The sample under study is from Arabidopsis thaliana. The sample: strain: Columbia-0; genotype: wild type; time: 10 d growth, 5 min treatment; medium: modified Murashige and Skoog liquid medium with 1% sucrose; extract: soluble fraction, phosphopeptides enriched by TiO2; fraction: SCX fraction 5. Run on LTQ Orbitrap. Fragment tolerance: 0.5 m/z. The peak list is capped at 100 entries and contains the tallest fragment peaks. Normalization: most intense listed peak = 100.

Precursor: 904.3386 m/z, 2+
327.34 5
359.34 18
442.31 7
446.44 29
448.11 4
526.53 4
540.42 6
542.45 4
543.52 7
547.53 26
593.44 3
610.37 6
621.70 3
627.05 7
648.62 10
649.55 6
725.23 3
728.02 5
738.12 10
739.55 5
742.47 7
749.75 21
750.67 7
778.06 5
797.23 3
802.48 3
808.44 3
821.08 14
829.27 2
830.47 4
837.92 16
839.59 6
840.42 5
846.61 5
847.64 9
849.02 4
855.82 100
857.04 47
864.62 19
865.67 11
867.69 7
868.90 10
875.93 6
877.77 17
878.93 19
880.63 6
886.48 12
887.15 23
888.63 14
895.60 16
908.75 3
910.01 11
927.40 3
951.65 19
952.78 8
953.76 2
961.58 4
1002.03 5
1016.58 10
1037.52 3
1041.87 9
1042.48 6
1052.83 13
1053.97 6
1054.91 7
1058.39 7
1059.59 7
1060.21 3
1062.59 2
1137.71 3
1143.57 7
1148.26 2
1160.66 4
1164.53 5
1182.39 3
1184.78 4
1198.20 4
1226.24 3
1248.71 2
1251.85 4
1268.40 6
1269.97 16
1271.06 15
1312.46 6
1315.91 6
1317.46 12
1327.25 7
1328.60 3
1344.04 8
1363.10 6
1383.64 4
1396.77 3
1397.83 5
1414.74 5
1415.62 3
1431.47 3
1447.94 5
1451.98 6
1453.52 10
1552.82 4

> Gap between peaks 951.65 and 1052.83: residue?
Observed 101.18, residue mass 101.05, matched to threonine (T).

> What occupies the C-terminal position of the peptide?
The residue is arginine (R).

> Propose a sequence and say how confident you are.
C(+57.02)PS(+79.97)DSETSDTTTSPSR 95%

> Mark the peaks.
855.82 [p-H3PO4 2+], 446.44 [y4], 547.53 [y5], 749.75 [y7], 951.65 [y9], 864.62 [y8], 359.34 [y3], 895.60 [p-H2O 2+], 1052.83 [y10], 865.67 [y8 13C], 648.62 [y6], 847.64 [y8-NH3], 952.78 [y9 13C], 1059.59 [b9], 442.31 [b4-H3PO4], 750.67 [y7 13C], 1053.97 [y10 13C], 540.42 [b4], 327.34 [b3-H3PO4], 1160.66 [b10], 1383.64 [y13], 961.58 [b9-H3PO4], 1062.59 [b10-H3PO4]

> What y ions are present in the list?
y3, y4, y5, y6, y7, y8, y9, y10 and y13.